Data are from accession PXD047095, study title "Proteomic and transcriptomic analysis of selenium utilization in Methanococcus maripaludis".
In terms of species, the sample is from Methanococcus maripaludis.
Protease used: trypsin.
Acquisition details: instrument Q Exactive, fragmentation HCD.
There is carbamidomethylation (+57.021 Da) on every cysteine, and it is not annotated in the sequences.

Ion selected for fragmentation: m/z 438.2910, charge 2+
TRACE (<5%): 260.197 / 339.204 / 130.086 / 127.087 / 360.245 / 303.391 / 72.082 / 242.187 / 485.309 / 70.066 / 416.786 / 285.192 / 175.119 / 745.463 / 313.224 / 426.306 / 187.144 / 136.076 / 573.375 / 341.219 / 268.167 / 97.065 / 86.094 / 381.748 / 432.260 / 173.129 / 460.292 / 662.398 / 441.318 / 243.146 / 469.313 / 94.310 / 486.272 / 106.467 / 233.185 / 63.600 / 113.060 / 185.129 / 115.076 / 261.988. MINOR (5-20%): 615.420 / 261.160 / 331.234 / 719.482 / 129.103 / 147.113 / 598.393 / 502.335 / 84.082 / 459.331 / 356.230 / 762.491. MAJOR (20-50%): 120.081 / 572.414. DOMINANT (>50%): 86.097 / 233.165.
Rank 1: LFLK[Carbamyl]ALK
Probability correct: 90%
Mods: carbamylation on K4 | Elemental formula: C43H74N10O9 | Monoisotopic mass: 874.5640 Da | Precursor error: +3.9 ppm | Explained intensity: 76% | Bond coverage: 6 of 6 | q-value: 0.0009 | Neutral mass: 874.567 Da | Order not shown by the fragments: none
Labelled peaks:
  84.08 immonium K-NH3
  86.10 immonium L/I
  120.08 immonium F
  129.10 y1-H2O
  130.09 y1-NH3
  147.11 y1
  185.13 int AL
  233.17 a2
  242.19 y2-H2O
  243.15 int K[Carbamyl]A
  260.20 y2
  261.16 b2
  285.19 int LK[Carbamyl]
  313.22 y3-H2O
  331.23 y3
  356.23 b3-H2O
  381.75 y6^2+
  432.26 int FLK[Carbamyl]
  469.31 int LK[Carbamyl]AL
  485.31 y4-NH3
  502.34 y4
  598.39 y5-NH3
  615.42 y5
  745.46 y6-NH3
  762.49 y6